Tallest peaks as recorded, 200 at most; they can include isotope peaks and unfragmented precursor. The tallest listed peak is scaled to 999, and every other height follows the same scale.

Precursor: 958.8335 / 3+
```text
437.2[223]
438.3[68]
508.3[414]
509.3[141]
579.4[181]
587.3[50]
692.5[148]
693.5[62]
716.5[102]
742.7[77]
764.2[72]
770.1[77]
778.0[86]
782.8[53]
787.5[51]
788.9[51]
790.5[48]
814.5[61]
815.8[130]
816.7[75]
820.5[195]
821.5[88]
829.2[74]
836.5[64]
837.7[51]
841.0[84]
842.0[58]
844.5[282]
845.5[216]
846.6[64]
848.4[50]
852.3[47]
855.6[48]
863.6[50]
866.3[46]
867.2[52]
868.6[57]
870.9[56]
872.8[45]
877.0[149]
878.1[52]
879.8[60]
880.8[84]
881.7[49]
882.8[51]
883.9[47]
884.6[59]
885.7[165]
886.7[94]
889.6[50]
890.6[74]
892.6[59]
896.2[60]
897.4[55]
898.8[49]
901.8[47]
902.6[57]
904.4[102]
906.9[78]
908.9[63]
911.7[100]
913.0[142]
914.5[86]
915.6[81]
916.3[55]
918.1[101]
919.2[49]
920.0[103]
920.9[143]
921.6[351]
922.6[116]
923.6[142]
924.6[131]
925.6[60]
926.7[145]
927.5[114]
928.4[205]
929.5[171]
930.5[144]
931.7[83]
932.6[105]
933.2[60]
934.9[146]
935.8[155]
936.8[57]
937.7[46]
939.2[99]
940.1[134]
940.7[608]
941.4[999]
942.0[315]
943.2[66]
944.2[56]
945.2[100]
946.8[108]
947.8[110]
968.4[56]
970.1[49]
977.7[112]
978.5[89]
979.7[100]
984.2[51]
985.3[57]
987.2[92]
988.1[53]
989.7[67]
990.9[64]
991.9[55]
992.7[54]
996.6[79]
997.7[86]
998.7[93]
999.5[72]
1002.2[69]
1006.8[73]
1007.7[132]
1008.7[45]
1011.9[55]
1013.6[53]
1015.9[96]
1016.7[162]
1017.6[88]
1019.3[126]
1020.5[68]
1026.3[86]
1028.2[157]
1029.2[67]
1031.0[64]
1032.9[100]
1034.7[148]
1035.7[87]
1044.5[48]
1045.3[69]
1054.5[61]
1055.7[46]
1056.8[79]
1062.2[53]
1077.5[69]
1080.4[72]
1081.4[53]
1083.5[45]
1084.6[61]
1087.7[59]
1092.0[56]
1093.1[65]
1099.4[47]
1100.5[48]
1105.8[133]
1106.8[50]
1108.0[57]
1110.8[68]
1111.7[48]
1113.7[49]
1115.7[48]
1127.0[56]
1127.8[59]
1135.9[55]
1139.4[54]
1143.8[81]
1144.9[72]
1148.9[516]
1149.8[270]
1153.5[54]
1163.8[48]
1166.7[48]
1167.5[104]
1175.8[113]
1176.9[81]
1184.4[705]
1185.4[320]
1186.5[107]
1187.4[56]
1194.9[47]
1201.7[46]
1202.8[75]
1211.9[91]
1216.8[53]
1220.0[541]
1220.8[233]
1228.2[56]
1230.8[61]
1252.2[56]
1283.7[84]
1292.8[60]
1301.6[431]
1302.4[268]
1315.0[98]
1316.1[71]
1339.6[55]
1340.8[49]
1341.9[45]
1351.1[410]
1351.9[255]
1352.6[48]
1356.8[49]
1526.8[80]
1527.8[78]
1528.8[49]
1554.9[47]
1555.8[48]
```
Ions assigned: y(3) = 437.2; y(4) = 508.3; y(5) = 579.4; y(6) = 692.5; y(7) = 820.5; y(8) = 921.6; y(9) = 1034.7; y(10) = 1105.8; b(6) = 587.3; b(7) = 716.5; b(8) = 844.5; b(9) = 941.4; b(13) = 1283.7; b(16)²⁺ = 778.0; b(19)²⁺ = 885.7; b(20)²⁺ = 920.9; b(21)²⁺ = 977.7; b(22)²⁺ = 1028.2; b(24)²⁺ = 1148.9; b(25)²⁺ = 1184.4; b(26)²⁺ = 1220.0; b(27)²⁺ = 1301.6; b(28)²⁺ = 1351.1; y(10)-H2O = 1087.7; b(9)-H2O = 923.6; b(12)-H2O = 1166.7; b(18)-H2O²⁺ = 841.0; b(22)-H2O²⁺ = 1019.3; y(3) iso1 = 438.3; y(4) iso1 = 509.3; y(6) iso1 = 693.5; y(8) iso1 = 922.6; y(9) iso1 = 1035.7; y(10) iso1 = 1106.8
Likeliest peptide: LAAFALEQPDGAVEAASGAALTQLAAYVR
Match probability: 0.99
Alternatives: n/a
Modified residues: none
Calculated mass: 2873.4923 Da
Intensity explained: 35%
Bonds covered: 16 of 28
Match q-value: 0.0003
Protein: Uncharacterized protein (CHLRE_10g466400v5, A0A2K3DCA4)
Taxon: Chlamydomonas reinhardtii

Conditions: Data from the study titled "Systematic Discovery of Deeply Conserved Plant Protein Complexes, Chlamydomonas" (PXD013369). The biological source of the sample is Chlamydomonas reinhardtii. enzyme=trypsin. Fragments were measured at unit resolution, so match them within 0.5 m/z.